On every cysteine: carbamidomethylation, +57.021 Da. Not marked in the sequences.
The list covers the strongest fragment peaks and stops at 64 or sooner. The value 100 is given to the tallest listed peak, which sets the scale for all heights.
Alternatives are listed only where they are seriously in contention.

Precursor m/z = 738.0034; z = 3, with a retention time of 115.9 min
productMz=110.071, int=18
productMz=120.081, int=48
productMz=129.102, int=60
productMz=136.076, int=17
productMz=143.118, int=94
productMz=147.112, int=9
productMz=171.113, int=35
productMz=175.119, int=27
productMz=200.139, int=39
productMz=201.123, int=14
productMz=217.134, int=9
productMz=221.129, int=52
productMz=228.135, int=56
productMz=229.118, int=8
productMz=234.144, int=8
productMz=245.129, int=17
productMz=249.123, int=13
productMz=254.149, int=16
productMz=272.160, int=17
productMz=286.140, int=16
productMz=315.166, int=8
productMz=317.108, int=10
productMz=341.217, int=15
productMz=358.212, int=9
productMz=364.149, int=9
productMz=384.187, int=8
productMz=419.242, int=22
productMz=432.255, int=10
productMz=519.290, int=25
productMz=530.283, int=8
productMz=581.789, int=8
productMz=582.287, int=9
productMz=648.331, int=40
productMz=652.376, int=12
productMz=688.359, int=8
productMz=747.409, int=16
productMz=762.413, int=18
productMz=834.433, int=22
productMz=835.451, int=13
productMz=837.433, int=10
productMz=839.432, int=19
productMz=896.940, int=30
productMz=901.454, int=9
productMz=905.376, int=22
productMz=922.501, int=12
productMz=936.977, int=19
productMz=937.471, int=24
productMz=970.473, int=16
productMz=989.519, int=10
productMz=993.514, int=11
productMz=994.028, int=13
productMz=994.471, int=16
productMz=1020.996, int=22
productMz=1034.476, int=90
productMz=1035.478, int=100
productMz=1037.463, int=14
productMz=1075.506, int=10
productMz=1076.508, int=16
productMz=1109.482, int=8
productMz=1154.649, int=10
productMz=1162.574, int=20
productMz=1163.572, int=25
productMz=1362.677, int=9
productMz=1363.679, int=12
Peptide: NILSVNAEDFDCSVESGVTR (confidence 0.90)
Mods: only the fixed ones | Theoretical neutral mass: 2211.0114 Da | Error: -10.4 ppm | Matched intensity: 24%
Interpreted peaks:
immonium F: 120.081
y1: 175.119
a2: 200.139
b2: 228.135
b3: 341.217
y3-NH3: 358.212
y4: 432.255
y5: 519.290
y6: 648.331
y7: 747.409
y8: 834.433
y9: 994.471
y10: 1109.482
Likely co-fragmented peptide: GITFDSGGISIKPSANMDLMR [z=3] - b2 171.113, b3 272.160, y3 419.242, y9 1034.476, y10 1162.574

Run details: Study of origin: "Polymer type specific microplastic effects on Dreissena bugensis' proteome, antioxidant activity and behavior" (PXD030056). The specimen is from Dreissena rostriformis bugensis. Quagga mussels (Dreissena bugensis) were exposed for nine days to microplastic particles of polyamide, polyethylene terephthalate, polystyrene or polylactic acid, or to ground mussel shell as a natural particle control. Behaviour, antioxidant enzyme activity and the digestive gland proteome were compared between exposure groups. Experimental condition: material: digestive gland. The enzyme used for digestion was trypsin. Recorded on Q Exactive HF-X.